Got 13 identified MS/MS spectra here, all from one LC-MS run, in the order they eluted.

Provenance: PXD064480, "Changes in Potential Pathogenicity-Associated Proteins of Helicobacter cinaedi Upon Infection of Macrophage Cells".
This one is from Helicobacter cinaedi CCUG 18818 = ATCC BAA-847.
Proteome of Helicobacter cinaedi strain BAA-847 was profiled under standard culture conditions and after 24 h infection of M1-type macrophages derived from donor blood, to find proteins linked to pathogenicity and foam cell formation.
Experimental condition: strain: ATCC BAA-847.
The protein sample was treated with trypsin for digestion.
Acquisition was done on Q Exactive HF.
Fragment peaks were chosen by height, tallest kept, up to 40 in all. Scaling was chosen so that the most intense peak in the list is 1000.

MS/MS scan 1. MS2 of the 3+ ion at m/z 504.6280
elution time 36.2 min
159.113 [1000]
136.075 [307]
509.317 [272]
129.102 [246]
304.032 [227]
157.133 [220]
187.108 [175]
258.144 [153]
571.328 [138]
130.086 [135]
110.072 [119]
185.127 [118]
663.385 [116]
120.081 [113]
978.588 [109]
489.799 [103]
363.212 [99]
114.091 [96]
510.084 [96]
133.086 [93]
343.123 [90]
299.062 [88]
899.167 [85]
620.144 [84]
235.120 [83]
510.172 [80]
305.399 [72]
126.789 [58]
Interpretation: SVAIYNNLKPHKK
Confidence: 0.90
Backbone bonds with an ion: 5 of 12 | Species: Helicobacter cinaedi | Neutral mass: 1510.862 Da
Fragment ions: 509.317 (y4+); 978.588 (y8+); 489.799 (y8++); 571.328 (y9++); 663.385 (y11++); 187.108 (b2+); 258.144 (b3+); 129.102 (y1-H2O+); 130.086 (y1-NH3+); 159.113 (a2+); 157.133 (internal AI-CO); 185.127 (internal AI); 235.120 (internal PH); 363.212 (internal KPH); 110.072 (Imm-H); 136.075 (Imm-Y)

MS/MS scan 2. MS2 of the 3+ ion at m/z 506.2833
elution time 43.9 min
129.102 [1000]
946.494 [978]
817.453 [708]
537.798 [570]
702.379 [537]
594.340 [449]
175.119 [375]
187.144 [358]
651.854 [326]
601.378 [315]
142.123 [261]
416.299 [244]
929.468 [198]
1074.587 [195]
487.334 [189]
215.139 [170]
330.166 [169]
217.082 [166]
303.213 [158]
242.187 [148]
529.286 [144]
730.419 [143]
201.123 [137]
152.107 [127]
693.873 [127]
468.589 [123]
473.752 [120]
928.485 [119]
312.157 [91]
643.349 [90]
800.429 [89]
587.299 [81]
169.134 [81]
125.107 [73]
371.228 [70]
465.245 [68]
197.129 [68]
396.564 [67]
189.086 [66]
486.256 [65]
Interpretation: LTDLKESENALKR
Confidence: 0.99
Backbone bonds with an ion: 12 of 12 | Species: Helicobacter cinaedi | Neutral mass: 1515.828 Da
Fragment ions: 175.119 (y1+); 303.213 (y2+); 416.299 (y3+); 487.334 (y4+); 601.378 (y5+); 730.419 (y6+); 817.453 (y7+); 946.494 (y8+); 473.752 (y8++); 1074.587 (y9+); 537.798 (y9++); 594.340 (y10++); 396.564 (y10+++); 651.854 (y11++); 702.379 (y12++); 468.589 (y12+++); 215.139 (b2+); 330.166 (b3+); 800.429 (y7-NH3+); 928.485 (y8-H2O+); 929.468 (y8-NH3+); 529.286 (y9-NH3++); 197.129 (b2-H2O+); 312.157 (b3-H2O+); 187.144 (a2+); 189.086 (internal TD-CO); 217.082 (internal TD); 242.187 (internal LK); 371.228 (internal LKE); 486.256 (internal DLKE)

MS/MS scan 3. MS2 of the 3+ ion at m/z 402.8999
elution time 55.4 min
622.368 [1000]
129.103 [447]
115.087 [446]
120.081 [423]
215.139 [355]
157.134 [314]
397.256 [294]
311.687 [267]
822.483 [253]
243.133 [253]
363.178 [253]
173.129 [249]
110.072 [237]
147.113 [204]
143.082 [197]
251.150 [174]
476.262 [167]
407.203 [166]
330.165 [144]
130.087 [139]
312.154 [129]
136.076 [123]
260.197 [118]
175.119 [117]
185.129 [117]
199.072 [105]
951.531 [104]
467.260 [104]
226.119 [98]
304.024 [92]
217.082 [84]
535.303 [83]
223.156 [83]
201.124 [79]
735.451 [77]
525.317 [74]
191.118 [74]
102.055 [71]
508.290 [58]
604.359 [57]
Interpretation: AALESLPQHLK
Confidence: 0.99
Backbone bonds with an ion: 9 of 10 | Neutral mass: 1205.678 Da
Fragment ions: 147.113 (y1+); 260.197 (y2+); 397.256 (y3+); 525.317 (y4+); 622.368 (y5+); 311.687 (y5++); 735.451 (y6+); 822.483 (y7+); 951.531 (y8+); 476.262 (y8++); 143.082 (b2+); 129.103 (y1-H2O+); 130.087 (y1-NH3+); 508.290 (y4-NH3+); 467.260 (y8-H2O++); 115.087 (a2+); 157.134 (internal AL-CO); 173.129 (internal SL-CO); 185.129 (internal AL); 199.072 (internal ES-H2O); 201.124 (internal SL); 215.139 (internal LE-CO); 217.082 (internal ES); 223.156 (internal HL-CO); 226.119 (internal PQ); 243.133 (internal LE); 251.150 (internal HL); 312.154 (internal LES-H2O); 330.165 (internal LES); 363.178 (internal PQH); 102.055 (Imm-E); 110.072 (Imm-H)

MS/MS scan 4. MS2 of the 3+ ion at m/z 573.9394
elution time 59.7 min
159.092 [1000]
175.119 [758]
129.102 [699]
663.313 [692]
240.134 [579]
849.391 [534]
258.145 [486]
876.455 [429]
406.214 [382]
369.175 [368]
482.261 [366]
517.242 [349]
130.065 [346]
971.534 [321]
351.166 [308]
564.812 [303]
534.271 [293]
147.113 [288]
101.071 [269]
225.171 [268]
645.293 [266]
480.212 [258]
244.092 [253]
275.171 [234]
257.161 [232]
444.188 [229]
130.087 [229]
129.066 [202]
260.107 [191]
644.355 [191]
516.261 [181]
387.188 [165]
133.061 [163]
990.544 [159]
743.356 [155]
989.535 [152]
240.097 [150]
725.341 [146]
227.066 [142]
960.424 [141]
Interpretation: EKELQDQWEQMQK
Confidence: 0.99
Backbone bonds with an ion: 9 of 12 | Species: Helicobacter cinaedi | Neutral mass: 1718.796 Da
Fragment ions: 147.113 (y1+); 275.171 (y2+); 406.214 (y3+); 534.271 (y4+); 663.313 (y5+); 849.391 (y6+); 258.145 (b2+); 387.188 (b3+); 743.356 (b6+); 129.102 (y1-H2O+); 130.087 (y1-NH3+); 257.161 (y2-H2O+); 516.261 (y4-H2O+); 517.242 (y4-NH3+); 960.424 (y7-NH3+); 240.134 (b2-H2O+); 369.175 (b3-H2O+); 482.261 (b4-H2O+); 725.341 (b6-H2O+); 244.092 (internal QD); 260.107 (internal QM); 444.188 (internal QWE); 101.071 (Imm-Q); 159.092 (Imm-W)

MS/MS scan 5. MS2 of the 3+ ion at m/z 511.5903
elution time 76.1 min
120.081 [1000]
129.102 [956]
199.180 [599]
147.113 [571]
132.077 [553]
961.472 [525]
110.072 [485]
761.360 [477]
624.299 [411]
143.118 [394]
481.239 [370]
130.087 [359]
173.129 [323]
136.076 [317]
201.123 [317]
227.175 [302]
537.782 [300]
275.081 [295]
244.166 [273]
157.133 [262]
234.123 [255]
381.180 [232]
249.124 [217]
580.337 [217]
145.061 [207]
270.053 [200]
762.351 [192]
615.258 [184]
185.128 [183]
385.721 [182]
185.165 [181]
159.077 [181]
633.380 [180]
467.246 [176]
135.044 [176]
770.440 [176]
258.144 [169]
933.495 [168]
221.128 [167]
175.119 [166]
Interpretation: NC[Carbamidomethyl]ALISLHTNFDK
Confidence: 0.99
Backbone bonds with an ion: 6 of 12 | Species: Helicobacter cinaedi | Neutral mass: 1531.749 Da
Fragment ions: 147.113 (y1+); 624.299 (y5+); 761.360 (y6+); 381.180 (y6++); 961.472 (y8+); 481.239 (y8++); 537.782 (y9++); 275.081 (b2+); 129.102 (y1-H2O+); 130.087 (y1-NH3+); 110.072 (Imm-H); 120.081 (Imm-F)

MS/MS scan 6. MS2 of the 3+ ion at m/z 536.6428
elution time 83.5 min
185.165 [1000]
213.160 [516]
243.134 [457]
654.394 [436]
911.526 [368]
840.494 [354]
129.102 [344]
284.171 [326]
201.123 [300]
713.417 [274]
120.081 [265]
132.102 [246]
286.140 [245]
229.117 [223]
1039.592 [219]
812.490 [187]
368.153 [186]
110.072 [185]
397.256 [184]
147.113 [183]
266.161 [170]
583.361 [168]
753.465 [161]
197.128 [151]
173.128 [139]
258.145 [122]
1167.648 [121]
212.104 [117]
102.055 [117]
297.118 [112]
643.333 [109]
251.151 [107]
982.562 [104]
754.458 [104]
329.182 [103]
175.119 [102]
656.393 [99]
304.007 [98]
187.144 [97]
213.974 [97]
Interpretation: LVVEGAGAASVASVLHK
Confidence: 0.99
Backbone bonds with an ion: 12 of 16 | Species: Helicobacter cinaedi | Neutral mass: 1606.907 Da
Fragment ions: 147.113 (y1+); 284.171 (y2+); 397.256 (y3+); 583.361 (y5+); 654.394 (y6+); 753.465 (y7+); 840.494 (y8+); 911.526 (y9+); 982.562 (y10+); 1039.592 (y11+); 1167.648 (y13+); 213.160 (b2+); 129.102 (y1-H2O+); 266.161 (y2-H2O+); 185.165 (a2+); 201.123 (internal VE-CO); 229.117 (internal VE); 251.151 (internal LH); 258.145 (internal ASV); 286.140 (internal VEG); 329.182 (internal AASV); 102.055 (Imm-E); 110.072 (Imm-H)

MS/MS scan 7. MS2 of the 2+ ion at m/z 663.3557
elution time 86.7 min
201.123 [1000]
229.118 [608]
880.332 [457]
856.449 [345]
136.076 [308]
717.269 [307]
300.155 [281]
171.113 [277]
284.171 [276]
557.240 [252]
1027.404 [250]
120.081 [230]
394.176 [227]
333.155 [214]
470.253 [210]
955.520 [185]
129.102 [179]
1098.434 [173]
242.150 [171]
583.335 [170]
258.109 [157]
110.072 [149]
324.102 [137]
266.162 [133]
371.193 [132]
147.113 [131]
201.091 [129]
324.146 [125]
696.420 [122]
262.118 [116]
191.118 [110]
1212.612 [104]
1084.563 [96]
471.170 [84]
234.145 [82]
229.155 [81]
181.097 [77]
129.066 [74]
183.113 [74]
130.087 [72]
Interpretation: LGAEVC[Carbamidomethyl]ILWHK
Confidence: 0.99
Backbone bonds with an ion: 8 of 10 | Species: Helicobacter cinaedi | Neutral mass: 1324.697 Da
Fragment ions: 147.113 (y1+); 284.171 (y2+); 583.335 (y4+); 696.420 (y5+); 955.520 (y7+); 1084.563 (y8+); 1212.612 (y10+); 171.113 (b2+); 242.150 (b3+); 371.193 (b4+); 129.102 (y1-H2O+); 130.087 (y1-NH3+); 266.162 (y2-H2O+); 258.109 (internal GAE); 110.072 (Imm-H)
Further peaks fit a co-eluting peptide: DLAFYC[Carbamidomethyl]YC[Carbamidomethyl]SK, 2+, precursor 663.78. Ions: 229.118 (b2+); 234.145 (y2+); 300.155 (b3+); 394.176 (y3+); 557.240 (y4+); 717.269 (y5+); 880.332 (y6+); 1027.404 (y7+); 1098.434 (y8+)

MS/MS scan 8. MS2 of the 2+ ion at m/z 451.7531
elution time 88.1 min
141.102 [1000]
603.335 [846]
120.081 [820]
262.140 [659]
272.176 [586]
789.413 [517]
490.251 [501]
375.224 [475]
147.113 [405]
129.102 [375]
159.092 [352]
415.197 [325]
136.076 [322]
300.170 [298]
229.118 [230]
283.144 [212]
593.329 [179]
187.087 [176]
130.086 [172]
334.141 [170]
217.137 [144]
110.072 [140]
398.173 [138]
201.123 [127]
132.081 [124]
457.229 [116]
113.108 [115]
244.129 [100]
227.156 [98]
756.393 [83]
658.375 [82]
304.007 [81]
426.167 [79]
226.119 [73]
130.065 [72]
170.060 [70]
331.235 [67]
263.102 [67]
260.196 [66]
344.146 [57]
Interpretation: IWLDIDK
Confidence: 0.99
Backbone bonds with an ion: 6 of 6 | Neutral mass: 901.492 Da
Fragment ions: 147.113 (y1+); 262.140 (y2+); 375.224 (y3+); 490.251 (y4+); 603.335 (y5+); 789.413 (y6+); 300.170 (b2+); 756.393 (b6+); 129.102 (y1-H2O+); 130.086 (y1-NH3+); 244.129 (y2-H2O+); 272.176 (a2+); 201.123 (internal LD-CO); 229.118 (internal LD); 344.146 (internal DID); 415.197 (internal WLD); 457.229 (internal LDID); 159.092 (Imm-W)

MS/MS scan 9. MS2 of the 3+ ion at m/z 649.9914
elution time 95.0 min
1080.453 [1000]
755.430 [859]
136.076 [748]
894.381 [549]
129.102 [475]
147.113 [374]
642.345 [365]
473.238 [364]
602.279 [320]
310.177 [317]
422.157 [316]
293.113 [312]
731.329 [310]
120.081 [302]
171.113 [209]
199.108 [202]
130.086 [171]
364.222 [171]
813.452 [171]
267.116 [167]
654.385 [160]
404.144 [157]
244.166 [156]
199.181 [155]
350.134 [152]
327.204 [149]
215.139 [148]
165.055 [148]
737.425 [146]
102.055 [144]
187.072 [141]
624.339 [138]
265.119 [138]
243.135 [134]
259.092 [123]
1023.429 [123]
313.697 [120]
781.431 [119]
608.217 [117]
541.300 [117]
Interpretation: TPTKVDIIGEYEEYYK
Confidence: 0.99
Backbone bonds with an ion: 11 of 15 | Species: Helicobacter cinaedi | Neutral mass: 1946.952 Da
Fragment ions: 147.113 (y1+); 310.177 (y2+); 473.238 (y3+); 602.279 (y4+); 731.329 (y5+); 894.381 (y6+); 1023.429 (y7+); 1080.453 (y8+); 199.108 (b2+); 642.345 (b6+); 755.430 (b7+); 129.102 (y1-H2O+); 130.086 (y1-NH3+); 624.339 (b6-H2O+); 737.425 (b7-H2O+); 171.113 (a2+); 187.072 (internal GE); 259.092 (internal EE); 265.119 (internal EY-CO); 293.113 (internal EY); 327.204 (internal PTK); 350.134 (internal GEY); 404.144 (internal EYE-H2O); 422.157 (internal EYE); 541.300 (internal PTKVD); 654.385 (internal PTKVDI); 102.055 (Imm-E); 136.076 (Imm-Y)

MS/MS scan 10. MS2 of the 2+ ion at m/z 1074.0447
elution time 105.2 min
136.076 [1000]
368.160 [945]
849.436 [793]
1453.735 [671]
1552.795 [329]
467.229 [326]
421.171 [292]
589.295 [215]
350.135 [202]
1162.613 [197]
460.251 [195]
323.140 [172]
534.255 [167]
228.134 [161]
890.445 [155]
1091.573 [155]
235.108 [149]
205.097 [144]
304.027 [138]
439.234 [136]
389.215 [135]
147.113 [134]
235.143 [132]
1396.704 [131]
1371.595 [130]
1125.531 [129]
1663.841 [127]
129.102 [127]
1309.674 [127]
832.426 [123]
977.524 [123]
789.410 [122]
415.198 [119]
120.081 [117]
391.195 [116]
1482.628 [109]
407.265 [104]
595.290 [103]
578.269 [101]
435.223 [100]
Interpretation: GFYVQVGSFANKPSEEFLK
Confidence: 0.99
Backbone bonds with an ion: 13 of 18 | Neutral mass: 2146.075 Da
Fragment ions: 147.113 (y1+); 407.265 (y3+); 849.436 (y7+); 977.524 (y8+); 1091.573 (y9+); 1162.613 (y10+); 1309.674 (y11+); 1396.704 (y12+); 1453.735 (y13+); 1552.795 (y14+); 205.097 (b2+); 368.160 (b3+); 467.229 (b4+); 595.290 (b5+); 129.102 (y1-H2O+); 1663.841 (y15-NH3+); 832.426 (y15-NH3++); 439.234 (a4+); 228.134 (internal VQ); 235.108 (internal SF); 391.195 (internal YVQ); 120.081 (Imm-F); 136.076 (Imm-Y)

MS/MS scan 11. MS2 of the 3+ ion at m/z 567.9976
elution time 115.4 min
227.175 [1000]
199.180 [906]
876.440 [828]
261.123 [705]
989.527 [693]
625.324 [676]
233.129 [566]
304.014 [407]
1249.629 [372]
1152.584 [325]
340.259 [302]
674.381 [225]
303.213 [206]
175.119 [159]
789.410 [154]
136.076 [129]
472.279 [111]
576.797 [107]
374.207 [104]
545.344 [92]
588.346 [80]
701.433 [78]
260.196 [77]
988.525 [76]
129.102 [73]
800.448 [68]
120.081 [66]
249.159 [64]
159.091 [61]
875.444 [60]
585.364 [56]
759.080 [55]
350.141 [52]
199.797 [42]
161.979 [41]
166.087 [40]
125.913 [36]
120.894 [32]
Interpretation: LIIM[Oxidation]ILGMVGINKDR
Confidence: 0.85
Backbone bonds with an ion: 4 of 14 | Species: Helicobacter cinaedi | Neutral mass: 1700.971 Da
Fragment ions: 175.119 (y1+); 989.527 (y9+); 227.175 (b2+); 340.259 (b3+); 199.180 (a2+)

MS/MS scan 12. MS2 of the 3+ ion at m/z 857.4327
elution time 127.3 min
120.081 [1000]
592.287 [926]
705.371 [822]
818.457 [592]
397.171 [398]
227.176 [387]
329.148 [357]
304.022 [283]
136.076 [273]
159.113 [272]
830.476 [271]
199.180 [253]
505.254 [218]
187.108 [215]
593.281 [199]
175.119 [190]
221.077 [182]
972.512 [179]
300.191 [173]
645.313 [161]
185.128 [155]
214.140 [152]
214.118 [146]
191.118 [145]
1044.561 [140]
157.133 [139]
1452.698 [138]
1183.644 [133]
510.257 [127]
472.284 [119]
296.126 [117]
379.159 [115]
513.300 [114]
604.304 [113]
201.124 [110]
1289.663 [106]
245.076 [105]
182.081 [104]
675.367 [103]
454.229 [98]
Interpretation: SVIFDLDNTLYDENLLISAVC[Carbamidomethyl]R
Confidence: 0.90
Backbone bonds with an ion: 10 of 21 | Species: Helicobacter cinaedi | Neutral mass: 2569.276 Da
Fragment ions: 175.119 (y1+); 505.254 (y4+); 592.287 (y5+); 705.371 (y6+); 818.457 (y7+); 1289.663 (y11+); 1452.698 (y12+); 187.108 (b2+); 300.191 (b3+); 675.367 (b6+); 159.113 (a2+); 199.180 (internal LL-CO); 201.124 (internal IS); 227.176 (internal LL); 245.076 (internal DE); 120.081 (Imm-F); 136.076 (Imm-Y)

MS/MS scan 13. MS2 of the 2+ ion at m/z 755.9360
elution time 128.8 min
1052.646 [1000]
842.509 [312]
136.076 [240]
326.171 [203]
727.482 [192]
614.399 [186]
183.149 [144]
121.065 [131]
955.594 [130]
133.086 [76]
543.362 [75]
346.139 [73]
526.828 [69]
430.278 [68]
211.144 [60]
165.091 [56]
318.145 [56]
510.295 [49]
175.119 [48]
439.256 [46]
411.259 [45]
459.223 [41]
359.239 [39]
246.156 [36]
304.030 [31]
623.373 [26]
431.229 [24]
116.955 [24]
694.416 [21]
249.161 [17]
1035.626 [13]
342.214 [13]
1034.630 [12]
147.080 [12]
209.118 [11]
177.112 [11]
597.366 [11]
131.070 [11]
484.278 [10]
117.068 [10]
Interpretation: [Gln->pyro-Glu]-QAYLPLDIALALAR
Confidence: 0.99
Backbone bonds with an ion: 11 of 13 | Species: Helicobacter cinaedi | Neutral mass: 1509.857 Da
Fragment ions: 175.119 (y1+); 246.156 (y2+); 359.239 (y3+); 430.278 (y4+); 543.362 (y5+); 614.399 (y6+); 727.482 (y7+); 842.509 (y8+); 955.594 (y9+); 1052.646 (y10+); 526.828 (y10++); 346.139 (b3+); 459.223 (b4+); 342.214 (y3-NH3+); 597.366 (y6-NH3+); 1034.630 (y10-H2O+); 1035.626 (y10-NH3+); 318.145 (a3+); 431.229 (a4+); 183.149 (internal LP-CO); 211.144 (internal LP); 326.171 (internal PLD); 439.256 (internal LPLD); 510.295 (internal PLDIA); 623.373 (internal PLDIAL); 136.076 (Imm-Y)